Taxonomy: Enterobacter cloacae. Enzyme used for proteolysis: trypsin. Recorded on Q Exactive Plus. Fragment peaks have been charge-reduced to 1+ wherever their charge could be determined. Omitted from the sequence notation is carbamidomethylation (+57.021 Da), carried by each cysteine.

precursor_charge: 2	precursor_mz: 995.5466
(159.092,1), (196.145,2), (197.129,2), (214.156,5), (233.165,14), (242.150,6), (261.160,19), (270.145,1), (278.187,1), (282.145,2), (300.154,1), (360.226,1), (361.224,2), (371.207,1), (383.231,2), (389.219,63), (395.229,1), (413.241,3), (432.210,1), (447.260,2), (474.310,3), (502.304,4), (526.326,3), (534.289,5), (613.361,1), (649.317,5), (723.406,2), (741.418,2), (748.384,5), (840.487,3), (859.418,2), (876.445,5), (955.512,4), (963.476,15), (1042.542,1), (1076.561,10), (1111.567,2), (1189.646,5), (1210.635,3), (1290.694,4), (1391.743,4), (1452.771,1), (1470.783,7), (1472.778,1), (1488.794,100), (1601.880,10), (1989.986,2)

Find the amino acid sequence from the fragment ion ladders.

The uncharged mass of the precursor at m/z 995.5466 (2+) is 1989.079 Da.

From a start of water plus a proton (19.018), the y ions read from the C-terminal end:
y 360.226: +341.208 = a gap of unknown composition
y 447.260: +87.034 = S
y 534.289: +87.029 = S
y 649.317: +115.028 = D
y 748.384: +99.067 = V
y 876.445: +128.061 = Q
y 963.476: +87.031 = S
y 1076.561: +113.085 = L/I
y 1189.646: +113.085 = L/I
y 1290.694: +101.048 = T
y 1391.743: +101.049 = T
y 1488.794: +97.051 = P
y 1601.880: +113.086 = L/I
Intact peptide (MH+) less the final y ion: 388.21 = a gap of unknown composition

Series: b; read from: N-terminus; start: a proton (1.007):
b2 261.160: +260.153 = maybe F + L/I; order not shown
b3 389.219: +128.059 = Q
b4 502.304: +113.085 = L/I

Reading, N- to C-terminus: [gap 260.153]QLPTTLLSQVDSS[gap 341.208] (unresolved stretches are given as masses). L stands for leucine or isoleucine, which have the same mass.

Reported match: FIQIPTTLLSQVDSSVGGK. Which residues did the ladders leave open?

FI weighs 260.152, for the gap of 260.153.
VGGK weighs 341.206, for the gap of 341.208.
Calculated mass 1989.078 Da; observed 1989.079 Da.

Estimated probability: 0.99
Labelled peaks: y4 (360.226); y5 (447.260); y6 (534.289); y7 (649.317); y8 (748.384); y9 (876.445); y10 (963.476); y11 (1076.561); y12 (1189.646); y13 (1290.694); y14 (1391.743); y15 (1488.794); y16 (1601.880); b2 (261.160); b3 (389.219); b4 (502.304); y9-NH3 (859.418); y15-H2O (1470.783); b3-H2O (371.207); a2 (233.165); a3 (361.224); a4 (474.310); internal IQ-CO (214.156); internal IQ (242.150); internal PTT-H2O (282.145); internal PTT (300.154); internal IPTT (413.241); internal PTTLL (526.326); internal PTTLLS (613.361)